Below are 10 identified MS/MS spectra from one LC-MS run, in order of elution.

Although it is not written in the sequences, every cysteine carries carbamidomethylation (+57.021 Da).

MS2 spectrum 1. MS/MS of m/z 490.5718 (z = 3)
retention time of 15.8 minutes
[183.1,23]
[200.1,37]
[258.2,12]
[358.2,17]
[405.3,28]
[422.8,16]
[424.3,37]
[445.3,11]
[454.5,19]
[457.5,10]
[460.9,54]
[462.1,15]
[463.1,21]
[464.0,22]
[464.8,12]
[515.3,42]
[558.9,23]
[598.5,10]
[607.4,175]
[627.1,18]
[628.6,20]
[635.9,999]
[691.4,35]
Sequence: AQGPSGQEAESPRR - fairly confident, 90%
Mods: none; Formula: C58H96N22O23; Monoisotopic mass: 1468.7019 Da; Protein match: Protein bassoon (Bsn, O88737); Protein positions: 111-124
Interpreted peaks:
b2-NH3: 183.1
b2: 200.1
y10^2: 558.9
y11^2: 607.4
y12^2: 635.9

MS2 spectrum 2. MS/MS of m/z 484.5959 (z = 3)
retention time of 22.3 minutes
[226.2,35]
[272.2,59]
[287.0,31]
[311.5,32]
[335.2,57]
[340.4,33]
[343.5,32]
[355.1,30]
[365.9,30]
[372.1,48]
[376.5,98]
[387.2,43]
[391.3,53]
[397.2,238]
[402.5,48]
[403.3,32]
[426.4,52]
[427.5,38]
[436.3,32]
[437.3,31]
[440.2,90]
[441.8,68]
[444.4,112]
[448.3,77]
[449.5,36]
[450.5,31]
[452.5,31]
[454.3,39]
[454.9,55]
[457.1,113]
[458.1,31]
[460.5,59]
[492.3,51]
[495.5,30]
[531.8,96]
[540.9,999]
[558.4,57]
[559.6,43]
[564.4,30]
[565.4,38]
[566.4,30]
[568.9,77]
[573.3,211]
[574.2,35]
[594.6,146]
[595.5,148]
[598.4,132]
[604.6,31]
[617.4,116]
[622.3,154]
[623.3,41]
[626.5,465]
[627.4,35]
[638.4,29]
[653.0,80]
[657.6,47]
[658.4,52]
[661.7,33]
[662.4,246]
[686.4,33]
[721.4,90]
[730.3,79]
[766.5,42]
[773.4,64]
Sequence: KKDPPLSITHCR - confident, 99%
Mods: only the fixed ones; Formula: C62H106N20O18S; Monoisotopic mass: 1450.7715 Da
Interpreted peaks:
y2: 335.2
b3: 372.1
b8^2: 440.2
y9-H2O^2: 531.8
y9^2: 540.9
y4: 573.3
y4 isotope: 574.2
y10^2: 598.4
y11^2: 662.4
y5: 686.4
b7: 766.5
y6: 773.4

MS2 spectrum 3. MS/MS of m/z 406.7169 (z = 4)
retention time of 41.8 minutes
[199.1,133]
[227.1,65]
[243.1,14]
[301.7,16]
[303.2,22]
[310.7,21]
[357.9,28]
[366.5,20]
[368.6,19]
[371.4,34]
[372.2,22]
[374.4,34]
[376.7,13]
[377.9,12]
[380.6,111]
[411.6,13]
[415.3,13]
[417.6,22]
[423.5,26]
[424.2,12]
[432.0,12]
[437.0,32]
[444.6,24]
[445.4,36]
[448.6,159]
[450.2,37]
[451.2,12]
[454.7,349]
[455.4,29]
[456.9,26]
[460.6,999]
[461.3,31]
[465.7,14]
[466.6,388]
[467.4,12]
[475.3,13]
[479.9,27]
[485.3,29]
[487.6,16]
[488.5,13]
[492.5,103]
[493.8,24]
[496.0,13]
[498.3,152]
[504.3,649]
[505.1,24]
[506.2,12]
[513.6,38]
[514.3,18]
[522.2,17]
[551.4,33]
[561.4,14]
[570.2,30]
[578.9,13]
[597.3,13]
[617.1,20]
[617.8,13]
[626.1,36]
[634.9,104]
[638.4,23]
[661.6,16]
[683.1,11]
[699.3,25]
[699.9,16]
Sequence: LLEEIHNHSTFVGK - confident, 99%
Mods: none; Formula: C73H114N20O22; Monoisotopic mass: 1622.8417 Da
Interpreted peaks:
a2: 199.1
b2: 227.1
y3: 303.2
y10^3: 380.6
y8^2: 445.4
y4: 450.2
y4 isotope: 451.2
y12^3: 466.6
b4: 485.3
y13-H2O^3: 498.3
y13^3: 504.3
y5: 551.4
y11^2: 634.9
y6: 638.4
y12^2: 699.3

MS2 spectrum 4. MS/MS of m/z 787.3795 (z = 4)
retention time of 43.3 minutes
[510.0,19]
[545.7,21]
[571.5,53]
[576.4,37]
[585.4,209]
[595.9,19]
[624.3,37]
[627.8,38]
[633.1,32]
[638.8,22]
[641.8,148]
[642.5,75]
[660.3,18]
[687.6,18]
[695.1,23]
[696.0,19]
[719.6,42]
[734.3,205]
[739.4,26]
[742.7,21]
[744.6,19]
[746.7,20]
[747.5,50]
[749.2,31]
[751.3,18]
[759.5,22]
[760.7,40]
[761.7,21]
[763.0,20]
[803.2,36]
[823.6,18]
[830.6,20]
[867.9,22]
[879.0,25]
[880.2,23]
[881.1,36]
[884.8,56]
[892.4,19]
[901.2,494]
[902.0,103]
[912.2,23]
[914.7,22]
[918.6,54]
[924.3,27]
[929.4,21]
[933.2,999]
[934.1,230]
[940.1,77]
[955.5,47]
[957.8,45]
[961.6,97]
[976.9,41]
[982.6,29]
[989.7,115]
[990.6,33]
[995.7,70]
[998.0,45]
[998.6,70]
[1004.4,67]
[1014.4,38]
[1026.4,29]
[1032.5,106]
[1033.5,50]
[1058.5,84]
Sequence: HQETYGSTQHLPYSEVVTSAPGTM[Oxidation]TRPR - fairly confident, 85%
Mods: oxidation on M24; Formula: C134H208N40O46S; Monoisotopic mass: 3145.4887 Da
Interpreted peaks:
b10^2: 585.4
b11^2: 641.8
b25-H2O^3: 901.2
y17^2: 933.2
y26^3: 961.6
y18^2: 989.7
b9: 1032.5
b9 isotope: 1033.5
y19^2: 1058.5

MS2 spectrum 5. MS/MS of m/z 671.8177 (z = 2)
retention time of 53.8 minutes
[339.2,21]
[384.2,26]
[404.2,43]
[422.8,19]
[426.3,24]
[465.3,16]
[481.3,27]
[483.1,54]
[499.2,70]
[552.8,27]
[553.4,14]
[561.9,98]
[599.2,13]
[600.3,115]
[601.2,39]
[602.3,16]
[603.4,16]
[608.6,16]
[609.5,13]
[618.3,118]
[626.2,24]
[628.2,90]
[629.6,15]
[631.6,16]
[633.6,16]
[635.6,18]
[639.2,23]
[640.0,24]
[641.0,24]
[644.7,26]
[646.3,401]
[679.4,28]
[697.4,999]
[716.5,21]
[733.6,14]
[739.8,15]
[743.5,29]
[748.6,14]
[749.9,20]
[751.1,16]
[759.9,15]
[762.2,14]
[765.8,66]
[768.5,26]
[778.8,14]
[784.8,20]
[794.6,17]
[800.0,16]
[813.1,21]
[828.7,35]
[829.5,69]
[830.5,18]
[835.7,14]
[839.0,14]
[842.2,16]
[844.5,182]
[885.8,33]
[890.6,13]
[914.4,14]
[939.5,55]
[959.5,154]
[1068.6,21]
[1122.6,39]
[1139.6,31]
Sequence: GYYDFPPVEAGK - confident, 99%
Mods: none; Formula: C64H87N13O19; Monoisotopic mass: 1341.6241 Da
Interpreted peaks:
b3: 384.2
y4: 404.2
b4-H2O: 481.3
b4: 499.2
y10^2: 561.9
y6: 600.3
y6 isotope: 601.2
a5: 618.3
b5-H2O: 628.2
b5: 646.3
y7-H2O: 679.4
y7: 697.4
y8: 844.5
b8: 939.5
y9: 959.5
b9: 1068.6
y10: 1122.6
b10: 1139.6

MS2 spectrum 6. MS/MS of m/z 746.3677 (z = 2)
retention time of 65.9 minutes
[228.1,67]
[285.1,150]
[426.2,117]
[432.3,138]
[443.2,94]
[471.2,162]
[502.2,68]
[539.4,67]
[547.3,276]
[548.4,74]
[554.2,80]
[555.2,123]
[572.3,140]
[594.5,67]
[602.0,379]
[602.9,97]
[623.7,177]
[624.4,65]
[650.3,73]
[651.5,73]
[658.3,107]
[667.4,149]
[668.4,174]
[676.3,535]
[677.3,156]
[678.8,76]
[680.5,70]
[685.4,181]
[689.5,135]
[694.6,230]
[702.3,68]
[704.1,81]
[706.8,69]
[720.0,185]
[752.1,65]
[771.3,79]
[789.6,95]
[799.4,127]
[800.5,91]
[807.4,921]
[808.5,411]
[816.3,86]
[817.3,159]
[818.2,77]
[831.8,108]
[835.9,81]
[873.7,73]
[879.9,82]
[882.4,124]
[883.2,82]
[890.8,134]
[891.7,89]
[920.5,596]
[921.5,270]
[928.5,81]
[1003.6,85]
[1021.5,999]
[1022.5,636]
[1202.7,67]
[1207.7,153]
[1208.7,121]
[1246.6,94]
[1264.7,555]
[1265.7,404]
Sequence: NLGWTLMEDGSIR - confident, 99%
Mods: none; Formula: C64H102N18O21S; Monoisotopic mass: 1490.7188 Da
Interpreted peaks:
b2: 228.1
b3: 285.1
y4: 432.3
a4: 443.2
b4: 471.2
y9-H2O^2: 502.2
y5: 547.3
y5 isotope: 548.4
b5-H2O: 554.2
b5-NH3: 555.2
b5: 572.3
y6-H2O: 658.3
b6-H2O: 667.4
b6-NH3: 668.4
y6: 676.3
y6 isotope: 677.3
y12-H2O^2: 680.5
b6: 685.4
y12^2: 689.5
b7-NH3: 799.4
y7: 807.4
y7 isotope: 808.5
b7: 816.3
y8: 920.5
y8 isotope: 921.5
b8-NH3: 928.5
y9: 1021.5
y9 isotope: 1022.5
y10: 1207.7
y10 isotope: 1208.7
y11-H2O: 1246.6
y11: 1264.7
y11 isotope: 1265.7

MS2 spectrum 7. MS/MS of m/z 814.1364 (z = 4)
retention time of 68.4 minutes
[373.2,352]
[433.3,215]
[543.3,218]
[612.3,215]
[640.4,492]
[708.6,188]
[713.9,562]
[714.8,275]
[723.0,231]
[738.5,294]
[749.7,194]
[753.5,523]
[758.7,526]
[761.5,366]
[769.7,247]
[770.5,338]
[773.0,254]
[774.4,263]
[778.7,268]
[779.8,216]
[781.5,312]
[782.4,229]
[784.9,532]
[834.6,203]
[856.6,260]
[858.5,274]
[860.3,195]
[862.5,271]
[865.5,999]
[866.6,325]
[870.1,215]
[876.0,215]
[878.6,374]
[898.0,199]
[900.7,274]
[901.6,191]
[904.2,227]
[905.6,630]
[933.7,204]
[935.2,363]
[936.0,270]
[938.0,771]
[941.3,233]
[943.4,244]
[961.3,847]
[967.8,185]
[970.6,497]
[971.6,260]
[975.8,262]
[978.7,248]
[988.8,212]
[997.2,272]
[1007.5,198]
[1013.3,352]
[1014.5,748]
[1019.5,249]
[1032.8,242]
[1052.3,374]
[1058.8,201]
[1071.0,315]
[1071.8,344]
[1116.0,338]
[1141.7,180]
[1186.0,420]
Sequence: AMGDPAPIFLSDGTAAAQCPMGASAPQPGLPEK - fairly confident, 90%
Mods: only the fixed ones; Formula: C140H221N37O46S3; Monoisotopic mass: 3252.5254 Da; Protein match: Rho GTPase-activating protein 32 (Arhgap32, Q811P8); Protein positions: 1357-1389
Interpreted peaks:
y3: 373.2
y8^2: 433.3
y5 or b6: 543.3
a7: 612.3
y6: 640.4
b8: 753.5
b16^2: 758.7
y15^2: 770.5
b17-H2O^2: 784.9
y16^2: 834.6
y8: 865.5
y8 isotope: 866.6
y17^2: 870.1
b9: 900.7
b9 isotope: 901.6
y18^2: 905.6
b19^2: 938.0
y19^2: 941.3
b21^2: 1052.3
b22-H2O^2: 1071.8
b23^2: 1116.0
b25-H2O^2: 1186.0

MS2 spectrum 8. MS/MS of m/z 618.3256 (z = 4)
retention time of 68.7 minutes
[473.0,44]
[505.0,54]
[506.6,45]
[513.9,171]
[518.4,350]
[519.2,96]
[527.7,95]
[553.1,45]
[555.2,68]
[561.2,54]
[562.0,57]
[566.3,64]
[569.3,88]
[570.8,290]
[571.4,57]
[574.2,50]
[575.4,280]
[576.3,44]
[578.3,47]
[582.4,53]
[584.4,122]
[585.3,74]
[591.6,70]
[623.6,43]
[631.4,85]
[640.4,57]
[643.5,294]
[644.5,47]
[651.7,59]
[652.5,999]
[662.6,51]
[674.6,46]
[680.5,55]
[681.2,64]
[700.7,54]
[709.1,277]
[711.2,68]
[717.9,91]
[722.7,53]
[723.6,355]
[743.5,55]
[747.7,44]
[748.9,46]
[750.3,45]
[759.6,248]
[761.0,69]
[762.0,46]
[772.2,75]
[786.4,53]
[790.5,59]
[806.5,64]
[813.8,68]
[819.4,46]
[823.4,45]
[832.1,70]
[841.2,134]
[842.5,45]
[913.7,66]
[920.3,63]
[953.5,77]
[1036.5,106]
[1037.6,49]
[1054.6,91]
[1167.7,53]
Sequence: DPAELTYYTLYNGKPLLGTAAAK - fairly confident, 90%
Mods: none; Formula: C114H176N26O35; Monoisotopic mass: 2469.2791 Da
Interpreted peaks:
y11^2: 513.9
y6: 518.4
y12^2: 570.8
b10^2: 584.4
y7: 631.4
y13^2: 652.5
y14^2: 709.1
y15^2: 759.6
b7: 790.5
y16^2: 841.2
b8: 953.5
b9-H2O: 1036.5
b9-H2O isotope: 1037.6
b9: 1054.6

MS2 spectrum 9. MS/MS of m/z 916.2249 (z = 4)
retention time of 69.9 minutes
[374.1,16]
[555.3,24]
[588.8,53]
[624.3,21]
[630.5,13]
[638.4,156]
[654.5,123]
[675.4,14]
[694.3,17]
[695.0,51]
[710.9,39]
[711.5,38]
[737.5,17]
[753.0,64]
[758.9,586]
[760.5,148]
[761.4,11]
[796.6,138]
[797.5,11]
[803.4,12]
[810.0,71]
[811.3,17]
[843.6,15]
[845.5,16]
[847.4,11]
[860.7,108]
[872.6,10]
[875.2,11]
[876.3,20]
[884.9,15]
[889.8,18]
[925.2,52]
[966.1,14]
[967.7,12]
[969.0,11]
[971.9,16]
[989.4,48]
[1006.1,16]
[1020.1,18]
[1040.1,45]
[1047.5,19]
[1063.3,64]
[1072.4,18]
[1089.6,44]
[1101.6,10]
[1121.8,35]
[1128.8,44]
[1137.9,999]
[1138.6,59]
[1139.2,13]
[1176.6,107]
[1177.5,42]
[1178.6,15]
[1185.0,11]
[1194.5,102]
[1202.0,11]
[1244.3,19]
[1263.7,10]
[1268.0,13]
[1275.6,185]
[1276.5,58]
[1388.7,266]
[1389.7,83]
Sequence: [Gln->pyro-Glu]-QHLGQQGADEEVIPVTQETVVLPIPVRDTPQER - fairly confident, 90%
Mods: cyclisation to pyroglutamate on the N-terminus; Formula: C159H257N45O54; Monoisotopic mass: 3660.8748 Da
Interpreted peaks:
b11^2: 588.8
b12^2: 638.4
y11^2: 654.5
b13^2: 695.0
y12^2: 710.9
y20^3: 758.9
y13^2: 760.5
y21^3: 796.6
y14^2: 810.0
y15^2: 860.7
y16^2: 925.2
y17^2: 989.4
b20-H2O^2: 1063.3
b21^2: 1121.8
y20-H2O^2: 1128.8
y20^2: 1137.9
b11: 1176.6
b11 isotope: 1177.5
y21^2: 1194.5
b12: 1275.6
b12 isotope: 1276.5
b13: 1388.7
b13 isotope: 1389.7

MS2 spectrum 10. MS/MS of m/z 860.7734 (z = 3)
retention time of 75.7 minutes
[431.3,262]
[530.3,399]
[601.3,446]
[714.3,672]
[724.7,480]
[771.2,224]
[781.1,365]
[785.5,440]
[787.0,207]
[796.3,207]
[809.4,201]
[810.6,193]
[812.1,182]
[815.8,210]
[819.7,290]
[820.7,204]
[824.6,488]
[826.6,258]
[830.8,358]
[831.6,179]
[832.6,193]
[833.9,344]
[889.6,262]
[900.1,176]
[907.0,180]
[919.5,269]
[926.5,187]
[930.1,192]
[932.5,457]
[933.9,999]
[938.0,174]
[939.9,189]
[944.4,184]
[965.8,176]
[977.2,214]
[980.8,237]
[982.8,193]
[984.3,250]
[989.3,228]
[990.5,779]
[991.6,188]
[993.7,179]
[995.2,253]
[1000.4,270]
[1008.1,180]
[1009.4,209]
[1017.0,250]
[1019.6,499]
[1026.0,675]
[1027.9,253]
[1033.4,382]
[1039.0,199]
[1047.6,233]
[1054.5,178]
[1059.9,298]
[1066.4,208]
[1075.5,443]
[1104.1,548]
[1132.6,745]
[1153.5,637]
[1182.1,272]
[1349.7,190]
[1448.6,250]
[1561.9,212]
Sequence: GGEGPGGSTAYVVCGVISFALAVGVGAK - confident, 99%
Mods: only the fixed ones; Formula: C114H182N30O36S; Monoisotopic mass: 2579.3054 Da
Interpreted peaks:
y5: 431.3
y6: 530.3
y7: 601.3
y8: 714.3
b16^2 or y15^2: 724.7
b10: 771.2
b17^2: 781.1
y9: 785.5
b19-H2O^2: 889.6
y10: 932.5
b20^2: 933.9
b21^2: 990.5
b22-H2O^2: 1017.0
y11: 1019.6
b22^2: 1026.0
b12: 1033.4
b23^2: 1075.5
b24^2: 1104.1
y12: 1132.6
b25^2: 1153.5
b26^2: 1182.1
b15: 1349.7
b16: 1448.6

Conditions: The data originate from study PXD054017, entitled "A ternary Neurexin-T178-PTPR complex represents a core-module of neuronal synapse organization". Species listed for the study: Mus musculus and Rattus norvegicus. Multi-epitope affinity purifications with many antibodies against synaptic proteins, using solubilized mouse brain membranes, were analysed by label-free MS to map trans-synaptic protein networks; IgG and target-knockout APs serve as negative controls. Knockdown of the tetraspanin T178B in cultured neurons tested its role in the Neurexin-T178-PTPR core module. Experimental condition: material: brain membrane fraction; treatment: affinity purification with anti-NRX1A; method: Orbitrap Elite, CID top10. Enzymatic digestion was performed using trypsin. These are CID spectra. Fragment tolerance: 0.5 m/z.